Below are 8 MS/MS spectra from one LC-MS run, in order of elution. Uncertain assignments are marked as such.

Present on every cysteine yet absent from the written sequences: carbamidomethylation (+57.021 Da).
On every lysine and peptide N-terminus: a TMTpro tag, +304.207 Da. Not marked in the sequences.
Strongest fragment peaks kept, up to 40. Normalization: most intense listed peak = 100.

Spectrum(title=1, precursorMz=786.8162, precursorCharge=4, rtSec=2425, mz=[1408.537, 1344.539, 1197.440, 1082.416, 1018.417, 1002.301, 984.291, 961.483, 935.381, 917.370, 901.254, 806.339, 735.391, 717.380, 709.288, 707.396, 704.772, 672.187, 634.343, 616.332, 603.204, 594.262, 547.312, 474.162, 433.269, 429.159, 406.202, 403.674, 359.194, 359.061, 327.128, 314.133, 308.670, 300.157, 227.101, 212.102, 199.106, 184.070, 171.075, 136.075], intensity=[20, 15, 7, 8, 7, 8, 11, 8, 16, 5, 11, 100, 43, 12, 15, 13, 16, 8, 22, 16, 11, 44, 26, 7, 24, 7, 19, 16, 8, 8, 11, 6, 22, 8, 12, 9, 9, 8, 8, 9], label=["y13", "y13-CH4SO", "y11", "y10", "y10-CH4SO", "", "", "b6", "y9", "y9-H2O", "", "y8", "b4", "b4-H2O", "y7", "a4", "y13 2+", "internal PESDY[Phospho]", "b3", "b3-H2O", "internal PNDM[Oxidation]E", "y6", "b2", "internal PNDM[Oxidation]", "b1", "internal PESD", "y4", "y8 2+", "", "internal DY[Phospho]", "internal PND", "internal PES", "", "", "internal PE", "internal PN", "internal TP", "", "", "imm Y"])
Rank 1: QNSTPESDY[Phospho]DNTPNDM[Oxidation]EPDGMGSSR (tentative, 60%); alternatively QNSTPESDYDNT[Phospho]PNDM[Oxidation]EPDGMGSSR (doubtful, 25%); alternatively QNSTPES[Phospho]DYDNTPNDM[Oxidation]EPDGMGSSR (doubtful, 10%)
The site of the modification is ambiguous.

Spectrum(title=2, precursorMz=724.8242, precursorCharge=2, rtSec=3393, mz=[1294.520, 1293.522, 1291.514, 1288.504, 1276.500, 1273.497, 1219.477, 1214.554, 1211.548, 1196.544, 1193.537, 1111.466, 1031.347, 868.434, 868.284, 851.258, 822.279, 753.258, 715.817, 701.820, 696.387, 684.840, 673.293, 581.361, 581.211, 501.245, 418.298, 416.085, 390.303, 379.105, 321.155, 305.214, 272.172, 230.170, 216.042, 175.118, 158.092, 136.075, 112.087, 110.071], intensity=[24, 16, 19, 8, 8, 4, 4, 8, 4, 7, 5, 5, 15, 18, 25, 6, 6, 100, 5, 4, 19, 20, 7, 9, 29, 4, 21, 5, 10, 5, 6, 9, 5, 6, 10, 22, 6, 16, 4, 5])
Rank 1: no reliable match

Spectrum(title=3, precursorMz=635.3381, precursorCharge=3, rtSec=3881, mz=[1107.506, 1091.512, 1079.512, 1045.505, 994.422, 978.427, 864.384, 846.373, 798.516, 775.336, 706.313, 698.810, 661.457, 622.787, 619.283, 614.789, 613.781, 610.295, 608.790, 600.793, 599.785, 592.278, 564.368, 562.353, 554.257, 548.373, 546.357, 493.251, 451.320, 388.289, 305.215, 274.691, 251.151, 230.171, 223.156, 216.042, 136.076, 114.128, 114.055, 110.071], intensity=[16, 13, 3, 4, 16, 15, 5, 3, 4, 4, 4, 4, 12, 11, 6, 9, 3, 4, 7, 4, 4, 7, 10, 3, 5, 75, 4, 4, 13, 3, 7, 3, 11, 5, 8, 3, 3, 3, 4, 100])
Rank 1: none found

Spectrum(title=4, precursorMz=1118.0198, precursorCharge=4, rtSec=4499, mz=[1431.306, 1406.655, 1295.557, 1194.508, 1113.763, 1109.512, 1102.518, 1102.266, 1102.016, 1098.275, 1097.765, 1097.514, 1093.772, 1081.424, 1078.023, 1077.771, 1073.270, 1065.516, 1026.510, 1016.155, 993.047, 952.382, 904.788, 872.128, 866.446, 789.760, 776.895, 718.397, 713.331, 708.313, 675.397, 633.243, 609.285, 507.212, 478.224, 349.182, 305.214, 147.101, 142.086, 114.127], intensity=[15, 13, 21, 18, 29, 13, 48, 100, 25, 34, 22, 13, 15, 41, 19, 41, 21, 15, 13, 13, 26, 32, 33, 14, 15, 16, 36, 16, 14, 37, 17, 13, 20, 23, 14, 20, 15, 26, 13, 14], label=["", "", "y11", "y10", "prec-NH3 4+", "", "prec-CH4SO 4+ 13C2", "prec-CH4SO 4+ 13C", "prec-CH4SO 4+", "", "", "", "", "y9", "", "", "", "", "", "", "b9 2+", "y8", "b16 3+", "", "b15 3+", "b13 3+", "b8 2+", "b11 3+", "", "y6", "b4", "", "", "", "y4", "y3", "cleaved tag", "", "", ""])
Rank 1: AAIDKSY[Phospho]DKPAVDDDDEGM[Oxidation]ETLEEDTEESSR (leaning, 80%); alternatively AAIDKS[Phospho]YDKPAVDDDDEGM[Oxidation]ETLEEDTEESSR (doubtful, 5%)
The site of the modification is ambiguous.

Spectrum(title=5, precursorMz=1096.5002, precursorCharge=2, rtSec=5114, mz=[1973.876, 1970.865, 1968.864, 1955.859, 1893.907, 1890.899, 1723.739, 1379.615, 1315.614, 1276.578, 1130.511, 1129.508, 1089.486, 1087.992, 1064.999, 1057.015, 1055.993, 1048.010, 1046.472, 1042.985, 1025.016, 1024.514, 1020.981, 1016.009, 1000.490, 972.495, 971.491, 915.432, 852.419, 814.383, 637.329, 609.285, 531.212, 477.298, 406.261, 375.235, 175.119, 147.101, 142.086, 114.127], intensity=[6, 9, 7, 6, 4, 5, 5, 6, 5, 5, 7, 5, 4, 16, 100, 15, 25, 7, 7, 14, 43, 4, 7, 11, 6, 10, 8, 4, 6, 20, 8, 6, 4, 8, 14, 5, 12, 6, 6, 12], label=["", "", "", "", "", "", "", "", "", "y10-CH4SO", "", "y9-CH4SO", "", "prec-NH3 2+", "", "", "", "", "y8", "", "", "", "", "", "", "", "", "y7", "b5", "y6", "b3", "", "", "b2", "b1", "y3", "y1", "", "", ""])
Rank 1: TACTNFM[Oxidation]MTPY[Phospho]VVTR (fairly confident, 85%); alternatively TACTNFMM[Oxidation]TPY[Phospho]VVTR (doubtful, 10%)
The site of the modification is ambiguous.
PTMs: oxidation on M7 and phosphorylation on Y11 | Bond coverage: 9 of 14 | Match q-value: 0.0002

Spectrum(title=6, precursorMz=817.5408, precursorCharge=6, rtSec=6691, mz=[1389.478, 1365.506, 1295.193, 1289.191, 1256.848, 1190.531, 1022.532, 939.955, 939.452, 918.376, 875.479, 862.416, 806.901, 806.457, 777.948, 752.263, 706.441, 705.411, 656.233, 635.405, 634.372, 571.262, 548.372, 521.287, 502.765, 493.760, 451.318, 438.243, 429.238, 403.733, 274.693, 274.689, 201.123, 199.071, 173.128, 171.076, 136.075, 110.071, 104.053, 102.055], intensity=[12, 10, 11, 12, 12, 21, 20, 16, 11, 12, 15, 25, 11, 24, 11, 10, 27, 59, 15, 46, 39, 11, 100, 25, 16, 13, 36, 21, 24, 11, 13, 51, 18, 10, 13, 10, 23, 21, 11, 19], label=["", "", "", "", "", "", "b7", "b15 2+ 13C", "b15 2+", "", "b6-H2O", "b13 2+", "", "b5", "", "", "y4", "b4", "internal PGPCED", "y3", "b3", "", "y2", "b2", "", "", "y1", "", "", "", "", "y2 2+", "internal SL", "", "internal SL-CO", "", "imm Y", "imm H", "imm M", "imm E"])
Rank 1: ESLATSEMSAFHQPGPCEDPSCLTHGDYY[Phospho]DNLSLASPK (tentative, 40%); alternatively ESLATSEMSAFHQPGPCEDPSCLTHGDY[Phospho]YDNLSLASPK (doubtful, 35%); alternatively ESLATSEMSAFHQPGPCEDPSCLTHGDYYDNLS[Phospho]LASPK (doubtful, 10%)
The site of the modification is ambiguous.

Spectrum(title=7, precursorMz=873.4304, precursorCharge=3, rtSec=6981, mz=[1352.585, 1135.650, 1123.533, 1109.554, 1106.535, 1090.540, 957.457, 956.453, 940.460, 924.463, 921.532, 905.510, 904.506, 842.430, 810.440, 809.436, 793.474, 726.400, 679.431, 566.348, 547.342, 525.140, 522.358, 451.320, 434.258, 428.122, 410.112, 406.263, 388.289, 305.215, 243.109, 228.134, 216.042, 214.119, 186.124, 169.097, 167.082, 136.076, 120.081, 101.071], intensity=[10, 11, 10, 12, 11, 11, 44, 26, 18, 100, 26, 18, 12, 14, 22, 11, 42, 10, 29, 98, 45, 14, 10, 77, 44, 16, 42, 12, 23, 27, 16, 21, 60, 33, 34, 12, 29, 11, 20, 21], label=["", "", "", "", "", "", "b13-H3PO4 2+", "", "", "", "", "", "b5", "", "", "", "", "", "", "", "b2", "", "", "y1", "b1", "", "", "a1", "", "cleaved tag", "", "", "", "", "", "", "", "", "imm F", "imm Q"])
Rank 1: ELSRNQFS[Phospho]TM[Oxidation]S[Phospho]HLRK (doubtful, 10%); alternatively ELSRNQFS[Phospho]T[Phospho]M[Oxidation]SHLRK (doubtful, 10%); alternatively ELSRNQFST[Phospho]M[Oxidation]S[Phospho]HLRK (doubtful, 10%); alternatively ELS[Phospho]RNQFSTM[Oxidation]S[Phospho]HLRK (doubtful, 10%)
The site of the modification is ambiguous.

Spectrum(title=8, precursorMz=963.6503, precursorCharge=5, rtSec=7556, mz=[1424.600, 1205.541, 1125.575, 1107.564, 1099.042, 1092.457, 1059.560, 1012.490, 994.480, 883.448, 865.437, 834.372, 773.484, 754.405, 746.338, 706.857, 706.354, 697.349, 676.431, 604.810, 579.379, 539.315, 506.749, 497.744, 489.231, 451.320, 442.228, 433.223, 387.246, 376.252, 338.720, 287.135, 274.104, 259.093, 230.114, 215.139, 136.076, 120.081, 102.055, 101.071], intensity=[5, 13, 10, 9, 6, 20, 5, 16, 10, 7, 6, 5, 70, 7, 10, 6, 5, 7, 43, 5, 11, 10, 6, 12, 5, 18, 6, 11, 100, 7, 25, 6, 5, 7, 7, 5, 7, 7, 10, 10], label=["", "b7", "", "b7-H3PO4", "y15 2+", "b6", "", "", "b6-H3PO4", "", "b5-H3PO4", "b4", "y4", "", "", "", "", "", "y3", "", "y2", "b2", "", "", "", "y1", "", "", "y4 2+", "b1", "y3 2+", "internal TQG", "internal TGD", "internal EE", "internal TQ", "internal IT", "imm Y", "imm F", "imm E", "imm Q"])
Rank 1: AYS[Phospho]QEEITQGFEETGDTLYAPY[Phospho]STHFQLQNQPPQK (leaning, 65%); alternatively AYS[Phospho]QEEITQGFEETGDTLY[Phospho]APYSTHFQLQNQPPQK (doubtful, 10%)
The site of the modification is ambiguous.

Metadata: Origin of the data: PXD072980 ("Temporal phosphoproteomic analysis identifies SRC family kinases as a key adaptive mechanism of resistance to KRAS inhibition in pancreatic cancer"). Sample organism: Homo sapiens. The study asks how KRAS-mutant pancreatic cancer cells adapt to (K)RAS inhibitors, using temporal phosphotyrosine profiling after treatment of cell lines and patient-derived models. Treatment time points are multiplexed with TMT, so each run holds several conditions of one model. Recorded for this sample: material: pancreatic cancer cells. Enzyme used for proteolysis: trypsin. Mass spectrometer Orbitrap Exploris 480, fragmentation HCD.